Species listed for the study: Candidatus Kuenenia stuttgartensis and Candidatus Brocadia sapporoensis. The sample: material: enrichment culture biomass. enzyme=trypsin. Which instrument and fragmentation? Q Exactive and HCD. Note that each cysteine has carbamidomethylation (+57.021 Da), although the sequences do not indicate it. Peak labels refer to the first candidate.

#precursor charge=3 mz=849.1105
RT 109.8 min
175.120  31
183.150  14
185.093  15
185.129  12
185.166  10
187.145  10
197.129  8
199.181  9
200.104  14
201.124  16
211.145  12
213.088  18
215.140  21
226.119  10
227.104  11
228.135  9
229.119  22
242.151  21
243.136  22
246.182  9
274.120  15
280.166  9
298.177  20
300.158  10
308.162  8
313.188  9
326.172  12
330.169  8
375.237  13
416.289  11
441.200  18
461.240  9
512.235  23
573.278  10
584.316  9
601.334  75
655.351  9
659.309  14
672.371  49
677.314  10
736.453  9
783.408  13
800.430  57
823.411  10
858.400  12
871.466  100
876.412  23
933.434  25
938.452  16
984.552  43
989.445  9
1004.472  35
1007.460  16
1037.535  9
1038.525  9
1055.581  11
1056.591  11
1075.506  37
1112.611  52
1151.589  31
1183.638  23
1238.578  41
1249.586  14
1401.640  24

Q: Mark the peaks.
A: 175.120: y1 +R, 375.237: y3 +TV, 601.334: y5 +PE, 672.371: y6 +A, 800.430: y7 +Q, 871.466: y8 +A, 984.552: y9 +I, 1055.581: y10 +A, 1112.611: y11 +G, 1183.638: y12 +A, 677.314: b6, 876.412: b9 +AGA, 1007.460: b10 +M, 1249.586: b12 +IE, 655.351: y6-NH3, 783.408: y7-NH3, 213.088: b2-H2O, 326.172: b3-H2O, 441.200: b4-H2O, 512.235: b5-H2O, 659.309: b6-H2O, 858.400: b9-H2O, 989.445: b10-H2O, 185.129: internal IA, 187.145: internal TL-CO, 197.129: internal TL-H2O, 200.104: internal AQ, 201.124: internal TV, 215.140: internal TL, 227.104: internal PE, 229.119: internal LD, 242.151: internal IAG, 243.136: internal IE, 300.158: internal LDA, 313.188: internal IAQ, 330.169: internal TLD, 1056.591: y10 M+1

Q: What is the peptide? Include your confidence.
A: ETLDAFAGAMIEIAGAIAQAPETVR (99%)
Probably mixed in: SPIYYAAGSIEEGEGR/2 at m/z 849.91, with 185.093: b2, 298.177: b3, 461.240: b4, 933.434: y9, 1004.472: y10, 1075.506: y11, 1238.578: y12, 1401.640: y13